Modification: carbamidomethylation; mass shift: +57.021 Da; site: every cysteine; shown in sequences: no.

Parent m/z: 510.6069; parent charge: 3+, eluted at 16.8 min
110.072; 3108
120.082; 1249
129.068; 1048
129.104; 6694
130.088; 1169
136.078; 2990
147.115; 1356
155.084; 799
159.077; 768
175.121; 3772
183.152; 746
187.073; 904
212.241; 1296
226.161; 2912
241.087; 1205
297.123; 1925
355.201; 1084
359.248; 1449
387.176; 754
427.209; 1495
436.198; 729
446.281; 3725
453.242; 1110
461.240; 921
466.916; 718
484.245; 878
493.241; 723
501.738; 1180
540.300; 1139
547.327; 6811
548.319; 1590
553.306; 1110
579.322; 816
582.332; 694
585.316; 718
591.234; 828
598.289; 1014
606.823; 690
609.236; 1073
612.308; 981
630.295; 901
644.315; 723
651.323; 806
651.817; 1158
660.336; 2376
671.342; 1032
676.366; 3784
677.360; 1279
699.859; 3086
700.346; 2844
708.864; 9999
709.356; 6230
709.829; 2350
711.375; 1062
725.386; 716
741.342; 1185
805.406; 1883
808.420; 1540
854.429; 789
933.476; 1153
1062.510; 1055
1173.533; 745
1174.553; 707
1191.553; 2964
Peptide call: IPKEEQEETSAIR
How sure: almost certain
Modifications: none
Share of listed intensity explained: 42%
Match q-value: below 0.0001
Protein's organism: Homo sapiens
Peaks accounted for: {"175.121": "y1 +R", "547.327": "y5", "676.366": "y6 +E", "805.406": "y7 +E", "933.476": "y8 +Q", "1062.510": "y9 +E", "1191.553": "y10 +E", "660.336": "y11(2+) +K", "708.864": "y12(2+) +P", "725.386": "b6", "854.429": "b7 +E", "1173.533": "y10-18", "651.323": "y11-18(2+)", "651.817": "y11-17(2+)", "699.859": "y12-18(2+)", "700.346": "y12-17(2+)", "579.322": "b5-18", "183.152": "a2", "355.201": "internal PKE", "484.245": "internal PKEE", "741.342": "internal PKEEQE"}

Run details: Species: Homo sapiens. The sample: strain: HK-2; material: cells; treatment: sodium oxalate. Digestion protease: trypsin. For these measurements the instrument was Q Exactive and fragmentation was done by HCD.